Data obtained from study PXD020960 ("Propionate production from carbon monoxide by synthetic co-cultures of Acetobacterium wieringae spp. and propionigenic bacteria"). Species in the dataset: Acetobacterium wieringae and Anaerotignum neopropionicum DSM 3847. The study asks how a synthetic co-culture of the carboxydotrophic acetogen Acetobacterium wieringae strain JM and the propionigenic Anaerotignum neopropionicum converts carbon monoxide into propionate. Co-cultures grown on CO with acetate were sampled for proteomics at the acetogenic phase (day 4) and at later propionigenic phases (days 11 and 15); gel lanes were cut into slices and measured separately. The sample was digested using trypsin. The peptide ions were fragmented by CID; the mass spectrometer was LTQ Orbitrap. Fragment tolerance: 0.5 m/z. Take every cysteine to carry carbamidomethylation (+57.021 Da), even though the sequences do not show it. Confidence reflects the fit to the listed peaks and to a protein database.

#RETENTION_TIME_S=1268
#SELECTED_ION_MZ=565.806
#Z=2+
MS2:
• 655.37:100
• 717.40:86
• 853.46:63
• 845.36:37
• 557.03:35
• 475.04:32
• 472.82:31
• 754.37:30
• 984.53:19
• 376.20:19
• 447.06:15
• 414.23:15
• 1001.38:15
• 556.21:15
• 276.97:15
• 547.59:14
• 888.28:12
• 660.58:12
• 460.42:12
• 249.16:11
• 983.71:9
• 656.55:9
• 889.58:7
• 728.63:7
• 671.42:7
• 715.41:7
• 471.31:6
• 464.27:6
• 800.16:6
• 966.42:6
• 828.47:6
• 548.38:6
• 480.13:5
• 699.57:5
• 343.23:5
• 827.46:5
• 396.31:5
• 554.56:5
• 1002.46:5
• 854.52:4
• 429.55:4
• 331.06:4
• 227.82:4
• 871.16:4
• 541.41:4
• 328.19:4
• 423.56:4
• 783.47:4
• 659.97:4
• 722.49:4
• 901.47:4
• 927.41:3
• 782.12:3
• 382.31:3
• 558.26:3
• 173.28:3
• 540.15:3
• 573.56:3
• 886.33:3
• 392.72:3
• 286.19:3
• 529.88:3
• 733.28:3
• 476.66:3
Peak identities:
- y4, 460.42
- y6 +SI, 660.58
- y7 +G, 717.40
- y8 +Q, 845.36
- y9^2 +V, 472.82
- b3 +ADV, 286.19
- b4 +Q, 414.23
- b5 +G, 471.31
- b7 +SI, 671.42
- b10 +EAI, 984.53
- y7-H2O, 699.57
- y8-H2O, 827.46
- y8-NH3, 828.47
- b4-H2O, 396.31
- b6-H2O, 540.15
- b8-NH3, 783.47
- b9-H2O, 853.46
- b10-H2O, 966.42
- precursor-H2O^2, 557.03
Match: ADVQGSIEAIK (prob. 99%)
Elemental formula: C48H83N13O18
Theoretical neutral mass: 1129.5979 Da
Bonds covered: 6 of 10
Protein: Translation initiation factor IF-2 (infB, A0ABY6HJ70)
Species: Acetobacterium wieringae
Measured neutral mass: 1129.597 Da
Order not fixed by the main ion series: A1-D2, S6-I7, E8-I10